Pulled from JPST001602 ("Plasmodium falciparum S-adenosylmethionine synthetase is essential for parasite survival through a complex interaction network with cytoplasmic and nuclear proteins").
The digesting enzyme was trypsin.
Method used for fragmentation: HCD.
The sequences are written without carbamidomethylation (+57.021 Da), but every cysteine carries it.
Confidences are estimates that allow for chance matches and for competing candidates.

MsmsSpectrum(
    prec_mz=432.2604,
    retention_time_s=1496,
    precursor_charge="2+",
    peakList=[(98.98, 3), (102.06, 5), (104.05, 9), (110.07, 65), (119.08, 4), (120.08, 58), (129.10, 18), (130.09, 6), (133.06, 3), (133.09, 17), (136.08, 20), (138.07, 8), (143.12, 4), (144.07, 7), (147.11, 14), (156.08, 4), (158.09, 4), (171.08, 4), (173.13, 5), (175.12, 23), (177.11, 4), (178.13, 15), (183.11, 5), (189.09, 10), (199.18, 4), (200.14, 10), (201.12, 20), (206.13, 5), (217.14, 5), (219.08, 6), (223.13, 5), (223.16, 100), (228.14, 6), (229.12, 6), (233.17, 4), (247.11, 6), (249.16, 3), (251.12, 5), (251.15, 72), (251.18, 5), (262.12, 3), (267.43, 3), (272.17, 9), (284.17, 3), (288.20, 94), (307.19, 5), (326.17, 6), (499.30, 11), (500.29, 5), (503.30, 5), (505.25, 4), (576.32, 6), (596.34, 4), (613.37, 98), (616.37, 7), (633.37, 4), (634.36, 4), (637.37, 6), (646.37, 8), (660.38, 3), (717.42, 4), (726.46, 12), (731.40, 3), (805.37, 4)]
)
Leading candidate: HLPIDIR
Confidence: 0.80
Lower-ranked matches: none of these - 0.20
Observed mass: 862.506 Da
Fragment matches:
175.12,y1 +R
288.20,y2 +I
613.37,y5 +PID
307.19,y5++
726.46,y6 +L
251.15,b2 +HL
576.32,b5 +PID
158.09,y1-NH3
596.34,y5-NH3
223.16,a2
201.12,ID-CO internal
229.12,ID internal
326.17,PID internal
110.07,immonium H